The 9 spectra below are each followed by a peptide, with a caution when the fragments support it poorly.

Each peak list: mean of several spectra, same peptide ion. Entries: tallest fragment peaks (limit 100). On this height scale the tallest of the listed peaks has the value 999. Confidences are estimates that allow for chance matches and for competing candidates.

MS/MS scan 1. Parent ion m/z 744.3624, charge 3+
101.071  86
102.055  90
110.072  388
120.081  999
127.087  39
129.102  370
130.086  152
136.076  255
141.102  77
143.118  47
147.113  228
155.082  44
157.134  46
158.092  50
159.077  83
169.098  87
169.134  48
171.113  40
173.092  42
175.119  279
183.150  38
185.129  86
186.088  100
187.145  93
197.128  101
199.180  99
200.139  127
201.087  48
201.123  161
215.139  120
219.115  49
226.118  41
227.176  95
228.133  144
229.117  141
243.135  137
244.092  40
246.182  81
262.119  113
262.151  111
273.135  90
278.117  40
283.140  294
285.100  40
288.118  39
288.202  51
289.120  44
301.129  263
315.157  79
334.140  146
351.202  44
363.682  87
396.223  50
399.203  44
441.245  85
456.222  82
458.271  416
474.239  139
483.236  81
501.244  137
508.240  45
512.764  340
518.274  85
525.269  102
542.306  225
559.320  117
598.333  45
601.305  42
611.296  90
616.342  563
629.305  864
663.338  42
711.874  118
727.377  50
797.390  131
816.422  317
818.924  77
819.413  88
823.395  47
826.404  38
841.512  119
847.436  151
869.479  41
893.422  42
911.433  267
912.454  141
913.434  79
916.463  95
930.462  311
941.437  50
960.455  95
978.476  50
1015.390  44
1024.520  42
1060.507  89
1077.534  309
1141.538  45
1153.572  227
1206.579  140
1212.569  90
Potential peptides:
* HYSIQPAN[Deamidated]LEFNAEGTPVSR: 50%
* HYSIQPANLEFN[Deamidated]AEGTPVSR: 50%
Ions assigned for the first candidate: 101.071: immonium Q, 102.055: immonium E, 110.072: immonium H, 120.081: immonium F, 136.076: immonium Y, 141.102: PA-CO internal, 158.092: y1-NH3, 159.077: GT internal, 169.098: PA internal, 169.134: PV-CO internal, 173.092: AE-CO internal, 175.119: y1, 186.088: NA internal, 197.128: PV internal, 201.087: AE internal, 201.123: SI internal, 215.139: LE-CO internal, 226.118: QP internal, 229.117: N[Deamidated]L internal, 243.135: LE internal, 262.119: FN internal, 262.151: y2, 273.135: a2, 288.118: EGT internal, 301.129: b2, 315.157: b5 2+, 363.682: b6 2+, 399.203: b7 2+, 441.245: y4-NH3, 458.271: y4, 483.236: b4-H2O, 501.244: b4, 559.320: y5, 598.333: y6-H2O, 601.305: a5, 611.296: b5-H2O, 616.342: y6, 629.305: b5, 727.377: y7-H2O, 797.390: b7, 816.422: y8, 913.434: y9-NH3, 930.462: y9, 1060.507: y10-NH3, 1077.534: y10, 1206.579: y11

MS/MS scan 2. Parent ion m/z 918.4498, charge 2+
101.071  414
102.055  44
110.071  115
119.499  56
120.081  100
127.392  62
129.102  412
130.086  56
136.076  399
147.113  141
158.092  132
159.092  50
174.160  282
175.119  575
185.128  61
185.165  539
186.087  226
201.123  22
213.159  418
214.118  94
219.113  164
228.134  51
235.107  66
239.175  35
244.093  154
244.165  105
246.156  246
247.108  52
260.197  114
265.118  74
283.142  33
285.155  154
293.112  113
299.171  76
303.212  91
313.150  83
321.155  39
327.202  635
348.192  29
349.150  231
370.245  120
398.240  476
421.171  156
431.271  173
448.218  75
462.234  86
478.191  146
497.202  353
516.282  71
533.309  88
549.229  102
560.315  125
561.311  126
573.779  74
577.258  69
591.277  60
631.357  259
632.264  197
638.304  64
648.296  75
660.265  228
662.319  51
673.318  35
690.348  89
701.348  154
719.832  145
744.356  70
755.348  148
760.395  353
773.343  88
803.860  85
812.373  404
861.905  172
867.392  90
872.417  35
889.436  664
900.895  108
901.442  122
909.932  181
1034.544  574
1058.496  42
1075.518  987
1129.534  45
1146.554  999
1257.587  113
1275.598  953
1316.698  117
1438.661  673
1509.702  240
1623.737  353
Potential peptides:
* IVNAYEAWEEAEQKR: 99%
Monoisotopic mass: 1834.8850 Da; Matched intensity: 70%; Cleavages seen: 14 of 14
Ions assigned: 101.071: immonium Q, 102.055: immonium E, 136.076: immonium Y, 158.092: y1-NH3, 159.092: immonium W, 175.119: y1, 185.165: a2, 186.087: NA internal, 213.159: b2, 214.118: VN internal, 235.107: AY internal, 265.118: YE-CO internal, 285.155: VNA internal, 293.112: YE internal, 303.212: y2, 327.202: b3, 349.150: NAY internal, 370.245: a4, 398.240: b4, 431.271: y3, 448.218: VNAY internal, 478.191: NAYE internal, 560.315: y4, 573.779: y9 2+, 631.357: y5, 638.304: y10 2+, 673.318: b6-NH3, 690.348: b6, 719.832: y11 2+, 744.356: b7-NH3, 755.348: y12 2+, 760.395: y6, 803.860: y13-NH3 2+, 812.373: y13 2+, 861.905: y14 2+, 872.417: y7-NH3, 889.436: y7, 909.932: p-NH3 2+, 1058.496: b9-H2O, 1075.518: y8, 1129.534: y9-NH3, 1146.554: y9, 1257.587: y10-H2O, 1275.598: y10, 1438.661: y11, 1509.702: y12, 1623.737: y13

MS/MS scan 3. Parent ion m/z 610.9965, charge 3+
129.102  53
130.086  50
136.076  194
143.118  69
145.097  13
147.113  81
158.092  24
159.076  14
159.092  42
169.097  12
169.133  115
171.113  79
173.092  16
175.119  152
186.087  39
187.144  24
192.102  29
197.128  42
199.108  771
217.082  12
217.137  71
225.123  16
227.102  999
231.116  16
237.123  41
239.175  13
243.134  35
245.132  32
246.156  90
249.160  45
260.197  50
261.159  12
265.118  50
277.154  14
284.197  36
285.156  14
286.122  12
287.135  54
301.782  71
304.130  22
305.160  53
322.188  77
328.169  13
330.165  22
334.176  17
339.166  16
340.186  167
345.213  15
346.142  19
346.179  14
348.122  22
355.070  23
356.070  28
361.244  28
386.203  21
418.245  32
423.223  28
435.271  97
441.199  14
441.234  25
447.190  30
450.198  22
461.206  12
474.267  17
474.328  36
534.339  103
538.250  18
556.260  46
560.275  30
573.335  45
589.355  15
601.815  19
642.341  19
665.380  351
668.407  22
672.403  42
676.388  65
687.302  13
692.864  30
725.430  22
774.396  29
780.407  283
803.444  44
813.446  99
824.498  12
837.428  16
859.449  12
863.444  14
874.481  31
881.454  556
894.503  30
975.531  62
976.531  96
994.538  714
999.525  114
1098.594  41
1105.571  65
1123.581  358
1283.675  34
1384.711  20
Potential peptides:
* IGIYTGQVWHSDLTLK: 90%
Monoisotopic mass: 1829.9676 Da; Matched intensity: 15%; Cleavages seen: 14 of 15
Ions assigned: 129.102: y1-H2O, 130.086: y1-NH3, 136.076: immonium Y, 143.118: a2, 147.113: y1, 159.092: immonium W, 171.113: b2, 260.197: y2, 284.197: b3, 361.244: y3, 474.328: y4, 589.355: y5, 642.341: y11 2+, 676.388: y6, 692.864: y12 2+, 774.396: y13 2+, 813.446: y7, 859.449: y15 2+, 999.525: y8, 1098.594: y9, 1283.675: y11, 1384.711: y12

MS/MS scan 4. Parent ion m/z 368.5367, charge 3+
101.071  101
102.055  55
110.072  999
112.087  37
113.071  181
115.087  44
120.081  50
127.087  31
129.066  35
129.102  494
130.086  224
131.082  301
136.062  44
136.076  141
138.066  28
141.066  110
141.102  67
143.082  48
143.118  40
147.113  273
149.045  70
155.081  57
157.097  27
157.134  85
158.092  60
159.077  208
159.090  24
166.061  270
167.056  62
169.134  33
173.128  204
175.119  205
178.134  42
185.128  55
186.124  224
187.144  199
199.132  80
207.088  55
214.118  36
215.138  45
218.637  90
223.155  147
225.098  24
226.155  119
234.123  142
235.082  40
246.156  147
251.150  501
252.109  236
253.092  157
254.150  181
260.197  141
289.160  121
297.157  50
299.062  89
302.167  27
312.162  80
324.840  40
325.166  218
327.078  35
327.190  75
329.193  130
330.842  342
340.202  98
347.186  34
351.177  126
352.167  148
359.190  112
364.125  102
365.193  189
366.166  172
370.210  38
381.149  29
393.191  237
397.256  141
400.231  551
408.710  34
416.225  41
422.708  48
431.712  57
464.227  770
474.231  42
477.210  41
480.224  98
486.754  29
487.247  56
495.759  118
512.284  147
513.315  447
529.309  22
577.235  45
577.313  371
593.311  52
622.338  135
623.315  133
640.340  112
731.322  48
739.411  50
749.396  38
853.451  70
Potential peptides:
* IHNVQDHLK: 99%
Monoisotopic mass: 1102.5883 Da; Matched intensity: 36%; Cleavages seen: 8 of 8
Ions assigned: 101.071: immonium Q, 110.072: immonium H, 129.102: y1-H2O, 130.086: y1-NH3, 147.113: y1, 199.132: y3 2+, 223.155: a2, 251.150: b2, 260.197: y2, 312.162: y5-NH3 2+, 330.842: y8 3+, 347.186: b3-H2O, 351.177: HNV internal, 365.193: b3, 370.210: y6 2+, 381.149: QDH internal, 397.256: y3, 422.708: b7 2+, 480.224: VQDH internal, 486.754: y8-H2O 2+, 487.247: y8-NH3 2+, 495.759: y8 2+, 512.284: y4, 623.315: y5-NH3, 640.340: y5, 739.411: y6, 853.451: y7

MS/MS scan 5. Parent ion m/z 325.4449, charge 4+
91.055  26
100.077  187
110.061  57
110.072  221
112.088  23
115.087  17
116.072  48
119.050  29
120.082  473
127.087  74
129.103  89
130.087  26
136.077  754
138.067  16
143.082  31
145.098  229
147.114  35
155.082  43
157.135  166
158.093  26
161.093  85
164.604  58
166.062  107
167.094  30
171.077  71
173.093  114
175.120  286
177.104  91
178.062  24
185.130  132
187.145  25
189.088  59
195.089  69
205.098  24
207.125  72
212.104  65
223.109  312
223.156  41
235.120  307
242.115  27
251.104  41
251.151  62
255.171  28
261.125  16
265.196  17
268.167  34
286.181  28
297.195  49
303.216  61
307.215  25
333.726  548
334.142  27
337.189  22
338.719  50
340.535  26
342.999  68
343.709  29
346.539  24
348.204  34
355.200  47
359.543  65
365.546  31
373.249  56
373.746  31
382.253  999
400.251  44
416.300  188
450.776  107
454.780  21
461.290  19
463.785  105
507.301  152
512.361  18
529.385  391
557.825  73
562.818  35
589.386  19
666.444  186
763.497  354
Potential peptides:
* IATSYPHLLKR: 99%
Monoisotopic mass: 1297.7507 Da; Matched intensity: 73%; Cleavages seen: 9 of 10
Ions assigned: 110.072: immonium H, 112.088: immonium R-NH3, 136.077: immonium Y, 145.098: AT-CO internal, 155.082: AT-H2O internal, 157.135: a2, 158.093: y1-NH3, 161.093: TS-CO internal, 171.077: TS-H2O internal, 173.093: AT internal, 175.120: y1, 185.130: b2, 189.088: TS internal, 207.125: PH-CO internal, 223.109: SY-CO internal, 223.156: HL-CO internal, 235.120: PH internal, 251.104: SY internal, 251.151: HL internal, 255.171: y6 3+, 261.125: YP internal, 265.196: y4 2+, 268.167: b3-H2O, 303.216: y2, 333.726: y5 2+, 348.204: PHL internal, 355.200: b4-H2O, 382.253: y6 2+, 416.300: y3, 461.290: PHLL internal, 463.785: y7 2+, 507.301: y8 2+, 512.361: y4-NH3, 529.385: y4, 557.825: y9 2+, 589.386: PHLLK internal, 666.444: y5, 763.497: y6

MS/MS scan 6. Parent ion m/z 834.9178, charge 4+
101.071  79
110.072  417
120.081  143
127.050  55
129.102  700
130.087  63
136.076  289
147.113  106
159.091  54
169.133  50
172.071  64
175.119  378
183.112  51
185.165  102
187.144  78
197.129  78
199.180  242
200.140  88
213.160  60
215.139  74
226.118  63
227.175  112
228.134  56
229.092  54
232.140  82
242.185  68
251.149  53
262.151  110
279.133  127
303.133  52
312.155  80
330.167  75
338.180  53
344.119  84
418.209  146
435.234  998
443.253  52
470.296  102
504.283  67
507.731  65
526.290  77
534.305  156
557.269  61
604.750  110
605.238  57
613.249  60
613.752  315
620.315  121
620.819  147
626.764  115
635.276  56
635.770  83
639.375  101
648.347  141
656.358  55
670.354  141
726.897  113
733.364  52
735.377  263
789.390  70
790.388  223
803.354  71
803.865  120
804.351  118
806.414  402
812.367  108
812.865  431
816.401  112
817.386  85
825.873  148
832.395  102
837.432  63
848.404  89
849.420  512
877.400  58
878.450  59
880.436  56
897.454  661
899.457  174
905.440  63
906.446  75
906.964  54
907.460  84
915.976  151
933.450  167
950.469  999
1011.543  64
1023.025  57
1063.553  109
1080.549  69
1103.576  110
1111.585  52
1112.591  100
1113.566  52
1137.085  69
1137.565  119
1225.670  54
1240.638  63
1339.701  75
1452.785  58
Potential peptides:
* ILKDYGNEAVHVLYGTGVDGGN[Deamidated]ITNSNVPYR: 99%
Monoisotopic mass: 3335.6422 Da; Matched intensity: 49%; Cleavages seen: 17 of 30
Ions assigned: 110.072: immonium H, 136.076: immonium Y, 169.133: b3-H2O 2+, 172.071: GN internal, 175.119: y1, 185.165: VL-CO internal, 187.144: IT-CO internal, 197.129: VP internal, 199.180: a2, 213.160: VL internal, 215.139: IT internal, 227.175: b2, 242.185: LK internal, 303.133: TNS internal, 312.155: N[Deamidated]IT-H2O internal, 330.167: N[Deamidated]IT internal, 338.180: y2, 418.209: y3-NH3, 435.234: y3, 470.296: b4, 534.305: y4, 620.819: b11 2+, 648.347: y5, 670.354: b12 2+, 726.897: b13 2+, 735.377: y6, 832.395: y7-NH3, 849.420: y7, 878.450: b16-H2O 2+, 906.964: b17-H2O 2+, 907.460: b17-NH3 2+, 915.976: b17 2+, 950.469: y8, 1023.025: b19 2+, 1063.553: y9, 1103.576: b10, 1137.565: b22 2+, 1240.638: b11, 1339.701: b12, 1452.785: b13

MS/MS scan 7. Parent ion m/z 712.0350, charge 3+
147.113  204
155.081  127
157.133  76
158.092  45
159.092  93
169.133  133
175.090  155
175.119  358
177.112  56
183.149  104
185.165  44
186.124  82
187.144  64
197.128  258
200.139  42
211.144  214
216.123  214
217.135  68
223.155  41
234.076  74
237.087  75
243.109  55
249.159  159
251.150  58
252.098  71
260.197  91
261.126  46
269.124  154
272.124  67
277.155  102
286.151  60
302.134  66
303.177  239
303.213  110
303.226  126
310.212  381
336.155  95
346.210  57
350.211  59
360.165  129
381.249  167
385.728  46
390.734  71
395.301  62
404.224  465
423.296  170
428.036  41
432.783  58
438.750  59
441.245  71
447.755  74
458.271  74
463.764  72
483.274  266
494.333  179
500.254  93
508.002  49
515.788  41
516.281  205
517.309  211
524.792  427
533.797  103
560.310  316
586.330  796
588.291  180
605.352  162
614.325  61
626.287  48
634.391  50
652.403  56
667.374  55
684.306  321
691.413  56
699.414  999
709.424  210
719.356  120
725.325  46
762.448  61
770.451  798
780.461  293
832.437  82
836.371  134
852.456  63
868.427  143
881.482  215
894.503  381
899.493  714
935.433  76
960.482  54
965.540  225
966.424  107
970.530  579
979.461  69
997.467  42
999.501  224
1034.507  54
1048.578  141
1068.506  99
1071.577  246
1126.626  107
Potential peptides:
* IPVIAGTGANATAEAIS[Phospho]LTQR: 98%
Monoisotopic mass: 2133.0831 Da; Matched intensity: 60%; Cleavages seen: 17 of 20
Ions assigned: 158.092: y1-NH3, 169.133: PV-CO internal, 175.119: y1, 183.149: a2, 197.128: PV internal, 211.144: b2, 243.109: GAN internal, 272.124: AEA internal, 286.151: y2-NH3, 302.134: TAE internal, 303.177: y2, 310.212: b3, 350.211: y6-H3PO4 2+, 381.249: PVIA internal, 385.728: y7-H3PO4 2+, 395.301: a4, 404.224: y3, 423.296: b4, 494.333: b5, 517.309: y4, 586.330: y5-H3PO4, 634.391: b7-H2O, 652.403: b7, 684.306: y5, 691.413: b8-H2O, 699.414: y6-H3PO4, 709.424: b8, 762.448: b9-H2O, 770.451: y7-H3PO4, 780.461: b9, 868.427: y7, 894.503: b10, 899.493: y8-H3PO4, 965.540: b11, 970.530: y9-H3PO4, 979.461: y8-H2O, 997.467: y8, 1048.578: b12-H2O, 1068.506: y9, 1071.577: y10-H3PO4

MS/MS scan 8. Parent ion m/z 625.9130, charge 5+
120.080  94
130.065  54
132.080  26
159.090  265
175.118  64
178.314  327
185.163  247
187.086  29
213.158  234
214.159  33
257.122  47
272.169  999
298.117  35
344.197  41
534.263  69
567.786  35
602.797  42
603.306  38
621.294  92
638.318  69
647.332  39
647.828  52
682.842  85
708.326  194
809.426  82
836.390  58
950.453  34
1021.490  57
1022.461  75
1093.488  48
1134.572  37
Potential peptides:
* IVMPPKPDENTAALWQQLADAQSSFDPR: 90%
Monoisotopic mass: 3124.5288 Da; Matched intensity: 75%; Cleavages seen: 10 of 27
Ions assigned: 120.080: immonium F, 159.090: immonium W, 175.118: y1, 185.163: a2, 213.158: b2, 214.159: b2 iso1, 257.122: QQ internal, 272.169: y2, 344.197: b3, 534.263: y4, 602.797: b11-H2O 2+, 603.306: b11-H2O 2+ iso1, 621.294: y5, 638.318: b12-H2O 2+, 682.842: b13 2+, 708.326: y6, 836.390: y7, 1093.488: y10

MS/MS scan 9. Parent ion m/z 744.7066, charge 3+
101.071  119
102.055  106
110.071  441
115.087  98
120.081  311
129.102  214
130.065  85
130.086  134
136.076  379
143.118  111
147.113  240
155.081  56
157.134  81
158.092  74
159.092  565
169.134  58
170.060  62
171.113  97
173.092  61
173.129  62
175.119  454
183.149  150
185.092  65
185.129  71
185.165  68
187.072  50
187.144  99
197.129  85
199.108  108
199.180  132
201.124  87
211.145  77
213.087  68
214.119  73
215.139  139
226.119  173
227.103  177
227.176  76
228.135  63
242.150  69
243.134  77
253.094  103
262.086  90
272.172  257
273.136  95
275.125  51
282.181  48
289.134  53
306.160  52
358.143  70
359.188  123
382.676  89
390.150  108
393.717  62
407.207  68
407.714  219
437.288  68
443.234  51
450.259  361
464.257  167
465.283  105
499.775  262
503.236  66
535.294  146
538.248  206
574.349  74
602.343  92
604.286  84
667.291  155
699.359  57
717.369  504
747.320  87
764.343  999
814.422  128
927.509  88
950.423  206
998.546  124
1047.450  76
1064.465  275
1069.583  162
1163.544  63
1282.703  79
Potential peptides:
* ITIHHDPIAAVNWPEMTMR: 99%
Monoisotopic mass: 2231.0980 Da; Matched intensity: 70%; Cleavages seen: 16 of 18
Ions assigned: 102.055: immonium E, 110.071: immonium H, 143.118: AV-CO internal, 157.134: IA-CO internal, 158.092: y1-NH3, 159.092: immonium W, 171.113: AV internal, 175.119: y1, 183.149: PI-CO internal, 185.092: DP-CO internal, 185.129: IA internal, 187.144: a2, 197.129: b2-H2O, 199.108: PE-CO internal, 211.145: PI internal, 213.087: DP internal, 214.119: VN internal, 215.139: b2, 227.103: PE internal, 242.150: AAV internal, 253.094: HD internal, 275.125: HH internal, 282.181: PIA internal, 289.134: y2-NH3, 306.160: y2, 358.143: PEM internal, 359.188: b6 2+, 382.676: y6 2+, 390.150: HHD internal, 407.207: y3, 407.714: b7 2+, 437.288: a4, 464.257: b8 2+, 465.283: b4, 499.775: b9 2+, 503.236: IHHD internal, 535.294: b10 2+, 538.248: y4, 574.349: a5, 602.343: b5, 667.291: y5, 699.359: b6-H2O, 717.369: b6, 747.320: y6-NH3, 764.343: y6, 814.422: b7, 927.509: b8, 950.423: y7, 998.546: b9, 1047.450: y8-NH3, 1064.465: y8, 1069.583: b10, 1163.544: y9, 1282.703: b12

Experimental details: Source species: Escherichia coli. The spectra were recorded with HCD fragmentation.